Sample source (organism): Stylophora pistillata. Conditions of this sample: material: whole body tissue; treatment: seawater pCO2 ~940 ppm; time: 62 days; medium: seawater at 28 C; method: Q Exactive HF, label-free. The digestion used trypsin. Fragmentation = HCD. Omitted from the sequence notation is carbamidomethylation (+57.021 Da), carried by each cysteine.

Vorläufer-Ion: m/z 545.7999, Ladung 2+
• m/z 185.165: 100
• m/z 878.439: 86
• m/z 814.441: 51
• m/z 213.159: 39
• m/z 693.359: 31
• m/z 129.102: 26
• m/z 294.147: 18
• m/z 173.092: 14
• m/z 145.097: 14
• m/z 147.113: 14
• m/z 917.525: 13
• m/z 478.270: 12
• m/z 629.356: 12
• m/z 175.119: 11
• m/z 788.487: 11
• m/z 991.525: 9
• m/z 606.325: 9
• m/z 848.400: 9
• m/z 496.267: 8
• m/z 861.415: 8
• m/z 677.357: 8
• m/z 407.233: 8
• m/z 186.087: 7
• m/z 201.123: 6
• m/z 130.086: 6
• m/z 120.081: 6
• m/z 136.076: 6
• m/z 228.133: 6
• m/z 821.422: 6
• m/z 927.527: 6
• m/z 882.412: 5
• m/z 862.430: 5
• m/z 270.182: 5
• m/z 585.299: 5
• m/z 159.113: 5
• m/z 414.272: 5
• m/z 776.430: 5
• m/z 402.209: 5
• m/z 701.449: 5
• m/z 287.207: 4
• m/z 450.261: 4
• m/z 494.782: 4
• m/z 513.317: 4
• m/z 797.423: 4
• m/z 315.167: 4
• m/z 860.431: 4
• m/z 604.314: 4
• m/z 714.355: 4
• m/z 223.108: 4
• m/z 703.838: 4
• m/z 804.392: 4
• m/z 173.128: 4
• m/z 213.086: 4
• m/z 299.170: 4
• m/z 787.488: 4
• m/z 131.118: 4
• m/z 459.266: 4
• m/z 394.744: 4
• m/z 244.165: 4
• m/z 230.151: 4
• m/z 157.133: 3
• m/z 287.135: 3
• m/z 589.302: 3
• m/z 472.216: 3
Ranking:
* VLGQSQAIM[+15.9949]K	very strong, 99%
Modified residues: oxidation on M9
Formula: C46H83N13O15S
Calculated monoisotopic mass: 1089.5852 Da
Error: +0.0 ppm
Share of listed intensity explained: 68%
Cleavages seen: 9 of 9
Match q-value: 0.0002
Source protein: Glutathione S-transferase 1 (GST1, A0A2B4RJ40)
Species: Stylophora pistillata
Precursor neutral mass: 1089.585 Da
Order not fixed by the main ion series: none
Interpreted peaks:
* 129.10 = y1-18
* 130.09 = y1-17
* 147.11 = y1
* 185.17 = a2
* 186.09 = internal GQ
* 213.16 = b2
* 230.15 = y2-64
* 270.18 = b3
* 287.14 = internal SQA
* 294.15 = y2
* 299.17 = internal LGQ
* 402.21 = y7-18^2
* 407.23 = y3
* 414.27 = y4-64
* 478.27 = y4
* 496.27 = y9^2
* 589.30 = y5-17
* 606.33 = y5
* 693.36 = y6
* 804.39 = y7-17
* 814.44 = y8-64
* 821.42 = y7
* 860.43 = y8-18
* 861.42 = y8-17
* 878.44 = y8
* 927.53 = y9-64
* 991.53 = y9